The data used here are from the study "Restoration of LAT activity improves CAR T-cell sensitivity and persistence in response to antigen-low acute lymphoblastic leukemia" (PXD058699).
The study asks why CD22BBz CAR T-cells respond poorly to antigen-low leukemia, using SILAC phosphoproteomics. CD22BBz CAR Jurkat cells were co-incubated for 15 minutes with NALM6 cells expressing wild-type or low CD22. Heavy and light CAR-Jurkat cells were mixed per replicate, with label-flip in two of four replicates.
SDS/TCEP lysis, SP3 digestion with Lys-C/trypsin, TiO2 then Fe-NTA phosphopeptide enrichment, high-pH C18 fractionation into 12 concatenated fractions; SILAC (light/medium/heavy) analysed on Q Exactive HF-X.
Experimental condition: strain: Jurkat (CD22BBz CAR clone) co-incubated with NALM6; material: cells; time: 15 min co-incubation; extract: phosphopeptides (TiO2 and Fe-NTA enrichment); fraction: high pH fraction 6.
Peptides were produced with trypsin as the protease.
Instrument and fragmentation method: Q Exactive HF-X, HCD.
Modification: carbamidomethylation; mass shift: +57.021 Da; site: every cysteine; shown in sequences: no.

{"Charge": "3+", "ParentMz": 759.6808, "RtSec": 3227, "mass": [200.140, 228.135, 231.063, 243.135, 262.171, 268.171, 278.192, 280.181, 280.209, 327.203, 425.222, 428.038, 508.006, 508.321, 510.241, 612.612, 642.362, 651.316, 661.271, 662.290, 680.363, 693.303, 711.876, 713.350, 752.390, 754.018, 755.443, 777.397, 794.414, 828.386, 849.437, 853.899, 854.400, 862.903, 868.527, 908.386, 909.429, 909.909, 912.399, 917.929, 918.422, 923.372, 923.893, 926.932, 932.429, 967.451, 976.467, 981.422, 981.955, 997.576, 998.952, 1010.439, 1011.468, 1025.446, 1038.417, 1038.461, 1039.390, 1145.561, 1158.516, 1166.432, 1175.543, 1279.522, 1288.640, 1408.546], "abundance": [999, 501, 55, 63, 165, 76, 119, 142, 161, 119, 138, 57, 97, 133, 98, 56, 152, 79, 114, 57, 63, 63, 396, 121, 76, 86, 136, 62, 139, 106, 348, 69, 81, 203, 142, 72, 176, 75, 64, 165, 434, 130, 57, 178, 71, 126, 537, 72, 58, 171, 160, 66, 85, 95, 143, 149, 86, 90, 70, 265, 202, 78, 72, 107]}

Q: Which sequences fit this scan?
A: NIVQS[Phospho]TEHLHEDNGDVEVR[Label:13C(6)] [highly likely]

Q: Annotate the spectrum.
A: [(200.14, "a2"), (228.14, "b2"), (280.21, "y2"), (327.20, "b3"), (508.32, "y4"), (680.36, "y6"), (713.35, "y12++"), (754.02, "precursor-NH3+++"), (777.40, "y7-NH3"), (794.41, "y7"), (828.39, "y14++"), (862.90, "y15-H3PO4++"), (909.43, "y8"), (926.93, "y16-H3PO4++"), (976.47, "y17-H3PO4++"), (1025.45, "y17++"), (1038.46, "y9"), (1158.52, "y10-NH3"), (1175.54, "y10"), (1288.64, "y11")]

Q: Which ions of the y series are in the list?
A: y2, y4, y6, y7, y8, y9, y10, y11, y12, y14 and y17.